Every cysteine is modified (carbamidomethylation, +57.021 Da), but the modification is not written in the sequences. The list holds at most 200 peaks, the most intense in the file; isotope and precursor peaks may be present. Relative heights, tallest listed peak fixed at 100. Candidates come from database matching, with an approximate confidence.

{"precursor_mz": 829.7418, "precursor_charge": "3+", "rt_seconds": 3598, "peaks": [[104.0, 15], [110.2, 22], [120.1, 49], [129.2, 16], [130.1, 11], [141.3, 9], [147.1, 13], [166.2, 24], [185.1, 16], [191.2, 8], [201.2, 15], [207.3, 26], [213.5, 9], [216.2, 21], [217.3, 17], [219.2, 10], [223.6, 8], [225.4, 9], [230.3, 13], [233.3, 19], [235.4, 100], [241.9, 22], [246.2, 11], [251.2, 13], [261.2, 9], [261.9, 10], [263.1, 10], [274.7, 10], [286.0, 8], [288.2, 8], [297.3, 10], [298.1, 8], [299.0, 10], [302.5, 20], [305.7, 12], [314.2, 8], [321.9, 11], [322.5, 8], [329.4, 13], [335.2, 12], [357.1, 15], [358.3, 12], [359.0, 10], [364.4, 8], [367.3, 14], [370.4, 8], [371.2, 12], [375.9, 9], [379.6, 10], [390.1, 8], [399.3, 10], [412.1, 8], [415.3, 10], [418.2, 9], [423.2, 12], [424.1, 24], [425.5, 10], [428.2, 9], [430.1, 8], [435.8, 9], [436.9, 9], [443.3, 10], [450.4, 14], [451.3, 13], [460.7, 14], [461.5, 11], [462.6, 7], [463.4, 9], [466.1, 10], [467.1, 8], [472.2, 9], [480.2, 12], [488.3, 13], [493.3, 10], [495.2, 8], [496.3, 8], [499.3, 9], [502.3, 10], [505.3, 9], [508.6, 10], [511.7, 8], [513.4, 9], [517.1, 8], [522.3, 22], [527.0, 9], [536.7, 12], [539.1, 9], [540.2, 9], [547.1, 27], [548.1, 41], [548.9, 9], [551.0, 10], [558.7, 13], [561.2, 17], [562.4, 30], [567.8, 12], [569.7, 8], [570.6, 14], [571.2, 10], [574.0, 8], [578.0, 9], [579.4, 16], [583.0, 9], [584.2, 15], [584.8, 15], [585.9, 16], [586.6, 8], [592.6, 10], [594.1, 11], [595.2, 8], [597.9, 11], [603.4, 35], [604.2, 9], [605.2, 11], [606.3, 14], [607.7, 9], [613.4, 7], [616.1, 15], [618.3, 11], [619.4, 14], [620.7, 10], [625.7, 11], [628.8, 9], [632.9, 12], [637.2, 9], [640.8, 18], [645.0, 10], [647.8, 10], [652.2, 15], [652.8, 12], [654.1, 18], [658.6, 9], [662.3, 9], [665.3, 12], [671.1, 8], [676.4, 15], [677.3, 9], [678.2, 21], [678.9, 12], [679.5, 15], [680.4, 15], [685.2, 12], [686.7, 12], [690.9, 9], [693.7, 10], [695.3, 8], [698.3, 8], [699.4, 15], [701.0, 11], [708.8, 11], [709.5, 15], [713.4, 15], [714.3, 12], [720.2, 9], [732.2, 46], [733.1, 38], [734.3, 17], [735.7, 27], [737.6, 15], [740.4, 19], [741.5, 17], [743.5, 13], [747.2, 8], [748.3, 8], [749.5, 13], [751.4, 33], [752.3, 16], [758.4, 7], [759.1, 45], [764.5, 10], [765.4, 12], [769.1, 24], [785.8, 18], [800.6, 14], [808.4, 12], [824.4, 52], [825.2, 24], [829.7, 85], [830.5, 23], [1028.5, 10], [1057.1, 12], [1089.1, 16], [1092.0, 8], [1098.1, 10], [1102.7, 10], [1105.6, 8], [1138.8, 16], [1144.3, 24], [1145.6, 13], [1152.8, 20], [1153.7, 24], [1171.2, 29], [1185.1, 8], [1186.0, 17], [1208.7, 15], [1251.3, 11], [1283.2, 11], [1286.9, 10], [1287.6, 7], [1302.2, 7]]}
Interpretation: LKDLNSQADSLMTSSAFDTSQVK at M+1
Estimated probability: 0.85
PTMs: none
Chemical formula: C104H172N28O40S
Matched intensity: 9%
Bonds covered: 7 of 22
Taxon: Mus musculus
Measured neutral mass: 2486.204 Da (M+1 peak)
Annotation: [(104.0, "imm. M"), (120.1, "imm. F"), (147.1, "y1"), (246.2, "y2"), (562.4, "y5"), (585.9, "y11++"), (709.5, "b13++"), (751.4, "y14++"), (824.4, "y7"), (825.2, "y7 iso1")]

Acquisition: Sample from Mus musculus. Sample conditions: material: retina; genotype: RhoP23H/WT heterozygous; health: retinitis pigmentosa model (autosomal dominant). The digestion used trypsin. Instrument: Orbitrap Fusion Lumos, HCD. Fragment m/z values are accurate only to about 0.5.